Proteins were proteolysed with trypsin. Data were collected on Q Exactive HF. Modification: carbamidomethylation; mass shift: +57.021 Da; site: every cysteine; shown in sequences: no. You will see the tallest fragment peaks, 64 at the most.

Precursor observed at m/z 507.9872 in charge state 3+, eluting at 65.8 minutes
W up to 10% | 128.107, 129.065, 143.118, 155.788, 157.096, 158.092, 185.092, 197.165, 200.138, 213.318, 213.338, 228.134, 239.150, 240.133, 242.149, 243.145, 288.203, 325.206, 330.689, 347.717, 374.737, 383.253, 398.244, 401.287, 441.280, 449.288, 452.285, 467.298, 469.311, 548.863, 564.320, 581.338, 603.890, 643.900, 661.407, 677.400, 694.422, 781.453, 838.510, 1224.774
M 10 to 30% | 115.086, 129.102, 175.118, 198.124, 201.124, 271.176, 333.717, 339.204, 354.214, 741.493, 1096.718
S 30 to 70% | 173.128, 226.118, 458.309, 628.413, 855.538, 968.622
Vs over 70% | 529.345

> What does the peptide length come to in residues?
14 residues in total.

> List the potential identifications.
ISPQKLNLVAGLIR (99%)

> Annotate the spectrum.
{"int AG": 129.07, "int SP-CO": 157.10, "y1-NH3": 158.09, "a2": 173.13, "y1": 175.12, "int SP": 185.09, "int PQ-CO": 198.12, "int LN-CO": 200.14, "b2": 201.12, "int PQ": 226.12, "int LN": 228.13, "int AGL": 242.15, "y2-NH3": 271.18, "y2": 288.20, "b6-H2O^2+": 325.21, "int PQK": 354.21, "y3": 401.29, "y4-NH3": 441.28, "y4": 458.31, "int PQKL": 467.30, "int KLNL": 469.31, "y5": 529.35, "y10^2+": 548.86, "int PQKLN": 581.34, "y6": 628.41, "int PQKLNL": 694.42, "y7": 741.49, "b7": 781.45, "y8-NH3": 838.51, "y8": 855.54, "y9": 968.62, "y10": 1096.72, "y11": 1224.77}

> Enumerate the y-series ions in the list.
y1, y2, y3, y4, y5, y6, y7, y8, y9, y10 and y11.

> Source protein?
Large ribosomal subunit protein uL22 (rplV, A0A1I7NCV3, Hyphomicrobium facile), residues 24 to 37; number of other genes with the same peptide: 1.